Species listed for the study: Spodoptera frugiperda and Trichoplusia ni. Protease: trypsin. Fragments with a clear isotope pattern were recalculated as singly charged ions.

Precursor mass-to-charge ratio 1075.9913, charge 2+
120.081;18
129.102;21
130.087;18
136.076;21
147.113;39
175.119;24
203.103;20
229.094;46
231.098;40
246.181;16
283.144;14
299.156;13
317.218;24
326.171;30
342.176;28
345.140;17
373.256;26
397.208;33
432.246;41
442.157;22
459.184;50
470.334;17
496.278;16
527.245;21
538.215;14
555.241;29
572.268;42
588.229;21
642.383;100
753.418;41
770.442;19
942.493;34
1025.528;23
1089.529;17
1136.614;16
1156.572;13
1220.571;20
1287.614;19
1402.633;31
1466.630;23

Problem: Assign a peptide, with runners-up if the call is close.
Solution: TENNLLDMMM(+15.99)GDQPIDAVK (0.95)

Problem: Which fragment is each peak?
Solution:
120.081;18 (unassigned)
129.102;21 (y1-18)
130.087;18 (y1-17)
136.076;21 (unassigned)
147.113;39 (y1)
175.119;24 (unassigned)
203.103;20 (a2)
229.094;46 (internal NN)
231.098;40 (b2)
246.181;16 (y2)
283.144;14 (unassigned)
299.156;13 (unassigned)
317.218;24 (y3)
326.171;30 (internal PID)
342.176;28 (internal NNL)
345.140;17 (b3)
373.256;26 (unassigned)
397.208;33 (internal PIDA)
432.246;41 (y4)
442.157;22 (b4-17)
459.184;50 (b4)
470.334;17 (unassigned)
496.278;16 (internal PIDAV)
527.245;21 (unassigned)
538.215;14 (unassigned)
555.241;29 (b5-17)
572.268;42 (b5)
588.229;21 (unassigned)
642.383;100 (y6)
753.418;41 (y7-17)
770.442;19 (y7)
942.493;34 (y9)
1025.528;23 (y10-64)
1089.529;17 (y10)
1136.614;16 (unassigned)
1156.572;13 (y11-64)
1220.571;20 (y11)
1287.614;19 (y12-64)
1402.633;31 (y13-64)
1466.630;23 (y13)

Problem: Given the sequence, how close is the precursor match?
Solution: The error is -0.6 ppm relative to the theoretical m/z of 1075.9920.